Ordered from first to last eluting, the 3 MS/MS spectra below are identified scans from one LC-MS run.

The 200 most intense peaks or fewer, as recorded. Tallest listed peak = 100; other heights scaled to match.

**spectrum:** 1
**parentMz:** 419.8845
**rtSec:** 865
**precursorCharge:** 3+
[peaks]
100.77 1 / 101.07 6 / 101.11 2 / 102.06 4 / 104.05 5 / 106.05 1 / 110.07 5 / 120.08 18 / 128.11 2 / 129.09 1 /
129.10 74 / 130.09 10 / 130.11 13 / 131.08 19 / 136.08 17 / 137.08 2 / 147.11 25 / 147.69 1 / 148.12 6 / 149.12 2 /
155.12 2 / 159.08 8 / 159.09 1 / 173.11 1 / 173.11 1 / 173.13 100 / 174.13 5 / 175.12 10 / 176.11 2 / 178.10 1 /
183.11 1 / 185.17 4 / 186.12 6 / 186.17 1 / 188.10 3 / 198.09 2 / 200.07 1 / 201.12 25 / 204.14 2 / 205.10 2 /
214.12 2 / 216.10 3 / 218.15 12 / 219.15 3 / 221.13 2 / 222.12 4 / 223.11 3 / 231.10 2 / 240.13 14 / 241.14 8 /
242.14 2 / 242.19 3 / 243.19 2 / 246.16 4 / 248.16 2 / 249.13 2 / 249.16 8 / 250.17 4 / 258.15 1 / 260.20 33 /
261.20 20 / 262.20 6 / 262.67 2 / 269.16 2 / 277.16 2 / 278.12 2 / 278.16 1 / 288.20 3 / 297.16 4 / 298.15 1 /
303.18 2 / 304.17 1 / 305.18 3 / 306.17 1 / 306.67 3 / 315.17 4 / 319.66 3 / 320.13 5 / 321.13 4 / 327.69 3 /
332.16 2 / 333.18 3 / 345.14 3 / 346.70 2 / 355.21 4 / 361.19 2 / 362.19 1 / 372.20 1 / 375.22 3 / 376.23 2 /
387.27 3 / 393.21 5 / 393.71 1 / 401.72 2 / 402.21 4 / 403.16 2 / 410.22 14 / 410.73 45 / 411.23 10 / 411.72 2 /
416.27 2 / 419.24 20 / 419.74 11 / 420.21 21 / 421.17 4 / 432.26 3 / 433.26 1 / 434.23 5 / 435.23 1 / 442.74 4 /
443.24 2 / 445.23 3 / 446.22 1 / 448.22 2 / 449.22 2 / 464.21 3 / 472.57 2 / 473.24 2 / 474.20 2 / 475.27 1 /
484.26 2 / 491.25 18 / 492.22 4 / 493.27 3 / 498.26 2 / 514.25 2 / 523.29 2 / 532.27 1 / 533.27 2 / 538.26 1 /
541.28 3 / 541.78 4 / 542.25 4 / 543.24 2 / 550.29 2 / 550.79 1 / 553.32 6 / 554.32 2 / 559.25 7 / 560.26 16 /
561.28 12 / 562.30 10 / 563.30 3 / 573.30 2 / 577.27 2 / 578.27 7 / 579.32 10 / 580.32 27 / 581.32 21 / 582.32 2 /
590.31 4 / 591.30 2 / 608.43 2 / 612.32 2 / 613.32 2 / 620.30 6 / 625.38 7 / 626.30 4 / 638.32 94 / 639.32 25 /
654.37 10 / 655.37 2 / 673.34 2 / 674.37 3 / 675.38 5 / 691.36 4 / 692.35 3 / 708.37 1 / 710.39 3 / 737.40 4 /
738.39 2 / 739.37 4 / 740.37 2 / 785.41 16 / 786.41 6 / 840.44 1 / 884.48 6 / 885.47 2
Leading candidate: SANTVMTHIQR
Reliability: high, 90%
Calculated mass: 1256.6296 Da
Mass error: +1.7 ppm
Cleavage: one end was not made by the enzyme
Stretches of unproven order: S1-A2
Explained peaks: y1 175.12, y2 303.18, y3 416.27, y4 553.32, y4²⁺ 277.16, y5 654.37, y5²⁺ 327.69, y6 785.41, y6²⁺ 393.21, y7 884.48, y7²⁺ 442.74, y8²⁺ 493.27, y9²⁺ 550.29, b2 159.08, b5 473.24, y7-NH3²⁺ 434.23, y8-H2O²⁺ 484.26, y9-H2O²⁺ 541.28, y9-NH3²⁺ 541.78, b10-H2O²⁺ 533.27, a2 131.08, imm. Q 101.07, imm. M 104.05, imm. H 110.07, y6²⁺ M+1 393.71, y7²⁺ M+1 443.24, y9²⁺ M+1 550.79, y6 M+1 786.41

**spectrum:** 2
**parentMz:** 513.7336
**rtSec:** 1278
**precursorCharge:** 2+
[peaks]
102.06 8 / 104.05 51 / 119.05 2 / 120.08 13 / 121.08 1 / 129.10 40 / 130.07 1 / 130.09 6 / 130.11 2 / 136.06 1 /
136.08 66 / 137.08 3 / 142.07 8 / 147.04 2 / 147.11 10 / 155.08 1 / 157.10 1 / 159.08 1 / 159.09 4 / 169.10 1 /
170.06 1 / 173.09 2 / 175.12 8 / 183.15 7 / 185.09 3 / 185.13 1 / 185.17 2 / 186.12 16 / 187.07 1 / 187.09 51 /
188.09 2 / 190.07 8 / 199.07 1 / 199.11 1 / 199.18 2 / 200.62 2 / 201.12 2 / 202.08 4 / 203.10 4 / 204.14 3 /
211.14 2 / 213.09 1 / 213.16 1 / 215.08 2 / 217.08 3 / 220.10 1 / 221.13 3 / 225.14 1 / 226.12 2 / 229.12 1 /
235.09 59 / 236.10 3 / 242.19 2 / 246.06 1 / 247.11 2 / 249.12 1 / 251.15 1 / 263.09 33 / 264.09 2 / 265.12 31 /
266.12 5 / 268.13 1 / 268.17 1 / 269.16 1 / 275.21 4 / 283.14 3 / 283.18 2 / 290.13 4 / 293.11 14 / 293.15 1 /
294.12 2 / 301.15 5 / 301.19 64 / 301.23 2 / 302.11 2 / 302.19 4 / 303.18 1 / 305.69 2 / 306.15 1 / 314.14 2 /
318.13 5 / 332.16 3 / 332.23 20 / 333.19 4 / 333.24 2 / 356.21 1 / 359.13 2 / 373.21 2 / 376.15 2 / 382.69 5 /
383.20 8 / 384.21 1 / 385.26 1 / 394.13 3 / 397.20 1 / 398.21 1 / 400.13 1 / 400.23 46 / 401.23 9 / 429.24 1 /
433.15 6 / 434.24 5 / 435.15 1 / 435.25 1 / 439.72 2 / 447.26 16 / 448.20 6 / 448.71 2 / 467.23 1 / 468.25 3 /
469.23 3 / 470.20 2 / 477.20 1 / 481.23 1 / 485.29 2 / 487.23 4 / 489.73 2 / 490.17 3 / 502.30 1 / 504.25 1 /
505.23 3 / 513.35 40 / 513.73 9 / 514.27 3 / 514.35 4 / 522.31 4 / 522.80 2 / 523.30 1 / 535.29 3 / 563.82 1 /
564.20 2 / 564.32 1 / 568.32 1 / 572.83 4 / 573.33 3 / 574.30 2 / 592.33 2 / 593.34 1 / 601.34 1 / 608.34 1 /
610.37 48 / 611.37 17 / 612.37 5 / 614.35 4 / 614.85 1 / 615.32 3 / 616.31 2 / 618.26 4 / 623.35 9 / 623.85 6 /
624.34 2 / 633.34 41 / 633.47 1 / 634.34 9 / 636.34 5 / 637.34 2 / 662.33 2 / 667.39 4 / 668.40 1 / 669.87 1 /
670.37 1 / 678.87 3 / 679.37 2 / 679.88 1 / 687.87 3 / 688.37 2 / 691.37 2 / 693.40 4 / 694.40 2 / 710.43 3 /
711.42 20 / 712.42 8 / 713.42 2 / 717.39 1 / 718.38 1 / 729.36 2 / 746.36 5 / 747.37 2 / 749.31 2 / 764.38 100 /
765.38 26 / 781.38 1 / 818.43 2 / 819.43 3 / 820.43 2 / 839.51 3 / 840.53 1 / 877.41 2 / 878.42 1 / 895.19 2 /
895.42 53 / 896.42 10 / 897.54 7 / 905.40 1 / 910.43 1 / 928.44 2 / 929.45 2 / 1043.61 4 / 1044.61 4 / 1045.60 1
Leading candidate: MMMWDGKK
Reliability: very high, 99%
Calculated mass: 1025.4497 Da
Mass error: +2.9 ppm
Cleavage: one end was not made by the enzyme
Stretches of unproven order: none
Explained peaks: y1 147.11, y2 275.21, y3 332.23, y4 447.26, y5 633.34, y6 764.38, y6²⁺ 382.69, y7 895.42, b2 263.09, b3 394.13, y1-H2O 129.10, y1-NH3 130.09, y4-H2O 429.24, y5-H2O 615.32, y5-NH3 616.31, y6-H2O 746.36, y7-H2O 877.41, a2 235.09, internal-DGK 301.15, internal-WDG 359.13, internal-MWD 433.15, internal-WDGK 487.23, internal-MWDG 490.17, internal-MMWD 564.20, imm. M 104.05, imm. W 159.09, y1-H2O M+1 130.11, a2 M+1 236.10, b2 M+1 264.09, y3 M+1 333.24, y5 M+1 634.34, y6 M+1 765.38, y7 M+1 896.42

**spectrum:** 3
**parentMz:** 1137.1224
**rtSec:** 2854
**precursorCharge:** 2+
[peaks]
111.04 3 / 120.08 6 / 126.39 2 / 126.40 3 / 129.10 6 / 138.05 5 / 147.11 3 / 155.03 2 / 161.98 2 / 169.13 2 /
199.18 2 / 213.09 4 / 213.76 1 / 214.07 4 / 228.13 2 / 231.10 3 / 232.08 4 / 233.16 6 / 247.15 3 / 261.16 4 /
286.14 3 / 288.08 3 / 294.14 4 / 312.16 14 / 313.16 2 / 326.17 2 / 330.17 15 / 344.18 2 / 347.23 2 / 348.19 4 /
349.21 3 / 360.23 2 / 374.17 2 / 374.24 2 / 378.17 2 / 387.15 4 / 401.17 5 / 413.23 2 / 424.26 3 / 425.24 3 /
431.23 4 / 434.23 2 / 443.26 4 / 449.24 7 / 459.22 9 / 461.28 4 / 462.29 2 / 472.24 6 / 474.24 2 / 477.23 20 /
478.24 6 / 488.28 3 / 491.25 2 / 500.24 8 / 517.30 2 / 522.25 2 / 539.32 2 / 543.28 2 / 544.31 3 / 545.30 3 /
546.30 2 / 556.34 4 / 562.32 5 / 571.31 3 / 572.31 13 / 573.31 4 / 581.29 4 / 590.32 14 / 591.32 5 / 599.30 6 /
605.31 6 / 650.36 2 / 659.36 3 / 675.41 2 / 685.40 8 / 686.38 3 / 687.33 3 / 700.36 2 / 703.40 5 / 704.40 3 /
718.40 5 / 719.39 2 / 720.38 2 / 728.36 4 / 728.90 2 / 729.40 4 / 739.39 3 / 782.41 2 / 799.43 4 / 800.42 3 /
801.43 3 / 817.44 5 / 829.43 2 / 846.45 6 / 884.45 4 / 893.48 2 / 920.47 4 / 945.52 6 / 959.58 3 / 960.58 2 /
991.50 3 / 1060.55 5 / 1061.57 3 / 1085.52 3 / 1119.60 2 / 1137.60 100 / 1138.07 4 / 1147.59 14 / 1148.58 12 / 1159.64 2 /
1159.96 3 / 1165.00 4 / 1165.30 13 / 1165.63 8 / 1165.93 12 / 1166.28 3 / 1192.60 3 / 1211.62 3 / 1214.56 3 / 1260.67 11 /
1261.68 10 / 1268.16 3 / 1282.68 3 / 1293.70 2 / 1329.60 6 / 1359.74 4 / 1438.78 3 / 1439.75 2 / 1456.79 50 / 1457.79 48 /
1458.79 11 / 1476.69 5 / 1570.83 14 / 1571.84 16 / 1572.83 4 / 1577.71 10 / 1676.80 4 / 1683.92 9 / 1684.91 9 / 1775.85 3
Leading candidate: ETVFILNPVLSDVQIEETVK
Reliability: very high, 99%
Calculated mass: 2272.2202 Da
Mass error: +4.4 ppm
Cleavage: one end was not made by the enzyme
Stretches of unproven order: E1-T2, T18-V19
Explained peaks: y1 147.11, y3 347.23, y5 605.31, y6 718.40, y7 846.45, y8 945.52, y9 1060.55, y10 1147.59, y11 1260.67, y12 1359.74, y13 1456.79, y13²⁺ 728.90, y14 1570.83, y15 1683.92, b2 231.10, b3 330.17, b4 477.23, b5 590.32, b6 703.40, b7 817.44, y1-H2O 129.10, y7-NH3 829.43, y13-H2O 1438.78, y13-NH3 1439.75, y13-NH3²⁺ 720.38, b2-H2O 213.09, b3-H2O 312.16, b4-H2O 459.22, b5-H2O 572.31, b6-H2O 685.40, b7-H2O 799.43, b7-NH3 800.42, a4 449.24, a5 562.32, a6 675.41, internal-LN 228.13, internal-FI-CO 233.16, internal-VF 247.15, internal-FI 261.16, internal-TVF 348.19, internal-VFI 360.23, internal-FIL 374.24, internal-LNPV 424.26, internal-TVFI 461.28, internal-FILN 488.28, internal-QIEE 500.24, imm. F 120.08, b4 M+1 478.24, b5-H2O M+1 573.31, b5 M+1 591.32, b6 M+1 704.40, y13²⁺ M+1 729.40, b7-NH3 M+1 801.43, y11 M+1 1261.68, y13 M+1 1457.79, y13 M+2 1458.79, y14 M+1 1571.84, y14 M+2 1572.83, y15 M+1 1684.91

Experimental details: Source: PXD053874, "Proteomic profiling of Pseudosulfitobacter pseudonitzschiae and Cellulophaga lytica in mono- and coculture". The study covers Cellulophaga lytica and Pseudosulfitobacter pseudonitzschiae. The sample: material: cells from agar colonies; medium: RMAR agar (1.2% agar). Peptides were generated by digestion with trypsin. The spectra come from Orbitrap Exploris 480, and fragmentation was by HCD.